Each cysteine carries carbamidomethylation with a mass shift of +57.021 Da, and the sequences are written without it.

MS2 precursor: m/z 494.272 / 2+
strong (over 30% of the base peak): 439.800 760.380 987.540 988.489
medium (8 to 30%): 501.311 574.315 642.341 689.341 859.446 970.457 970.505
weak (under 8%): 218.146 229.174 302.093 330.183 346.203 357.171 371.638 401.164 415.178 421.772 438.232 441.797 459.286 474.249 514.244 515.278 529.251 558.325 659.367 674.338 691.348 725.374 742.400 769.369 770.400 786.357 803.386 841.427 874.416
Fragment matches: 218.146 -> y2, 346.203 -> y3, 357.171 -> int DIQ, 401.164 -> int VADD, 415.178 -> int ADDI, 459.286 -> y4, 529.251 -> b5, 574.315 -> y5, 642.341 -> b6, 689.341 -> y6, 742.400 -> a7, 760.380 -> y7, 770.400 -> b7, 841.427 -> b8, 859.446 -> y8, 987.540 -> precursor
Candidate peptides: {"KVADDIQAK": "very high, 99%"}
Modifications: none; Calculated monoisotopic mass: 986.5397 Da

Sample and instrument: Peptides were produced with trypsin as the protease.